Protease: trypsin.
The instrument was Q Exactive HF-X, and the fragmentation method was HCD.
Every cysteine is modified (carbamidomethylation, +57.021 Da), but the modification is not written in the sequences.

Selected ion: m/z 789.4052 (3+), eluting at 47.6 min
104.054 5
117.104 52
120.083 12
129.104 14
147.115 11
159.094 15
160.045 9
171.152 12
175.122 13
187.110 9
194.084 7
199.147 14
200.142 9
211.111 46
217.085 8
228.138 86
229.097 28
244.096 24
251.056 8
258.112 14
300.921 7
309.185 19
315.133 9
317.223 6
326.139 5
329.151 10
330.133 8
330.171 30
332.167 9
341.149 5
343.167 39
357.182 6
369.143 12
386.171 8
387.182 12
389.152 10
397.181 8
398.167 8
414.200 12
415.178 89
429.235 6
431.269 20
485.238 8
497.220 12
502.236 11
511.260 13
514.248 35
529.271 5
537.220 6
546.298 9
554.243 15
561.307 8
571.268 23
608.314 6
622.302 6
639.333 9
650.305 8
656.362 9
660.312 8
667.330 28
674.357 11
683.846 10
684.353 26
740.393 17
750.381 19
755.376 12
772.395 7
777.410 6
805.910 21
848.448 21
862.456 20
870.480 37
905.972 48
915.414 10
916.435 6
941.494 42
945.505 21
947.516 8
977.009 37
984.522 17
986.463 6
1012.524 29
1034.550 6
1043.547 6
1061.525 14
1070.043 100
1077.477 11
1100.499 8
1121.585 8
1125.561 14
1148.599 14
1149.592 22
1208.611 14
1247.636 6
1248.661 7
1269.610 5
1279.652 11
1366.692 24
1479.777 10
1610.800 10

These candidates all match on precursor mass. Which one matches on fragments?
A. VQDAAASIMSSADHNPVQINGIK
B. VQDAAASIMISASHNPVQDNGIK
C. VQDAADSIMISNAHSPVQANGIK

Best fit: B

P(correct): 90%
Interpreted peaks:
m/z 104.054: immonium M
m/z 129.104: y1-H2O
m/z 147.115: y1
m/z 200.142: a2
m/z 211.111: b2-NH3
m/z 228.138: b2
m/z 244.096: internal-QD
m/z 258.112: internal-DAA
m/z 315.133: internal-QDA
m/z 317.223: y3
m/z 326.139: b3-NH3
m/z 329.151: internal-DAAA
m/z 332.167: internal-SIM
m/z 343.167: b3
m/z 386.171: internal-QDAA
m/z 397.181: b4-NH3
m/z 414.200: b4
m/z 431.269: y4
m/z 485.238: b5
m/z 529.271: y5-NH3
m/z 546.298: y5
m/z 674.357: y6
m/z 683.846: y13++
m/z 740.393: y14++
m/z 805.910: y15++
m/z 862.456: y16++
m/z 870.480: y8
m/z 905.972: y17++
m/z 941.494: y18++
m/z 977.009: y19++
m/z 984.522: y9
m/z 1012.524: y20++
m/z 1061.525: y21-NH3++
m/z 1070.043: y21++
m/z 1121.585: y10
m/z 1125.561: y22-NH3++
m/z 1208.611: y11
m/z 1279.652: y12
m/z 1366.692: y13
m/z 1479.777: y14
m/z 1610.800: y15
Apparently also in the isolation window: DVDFNACFTSTSGR, 2+, precursor 788.85. Ions: y1 175.122, b3 330.133, y7 755.376, y8 915.414, y10 1100.499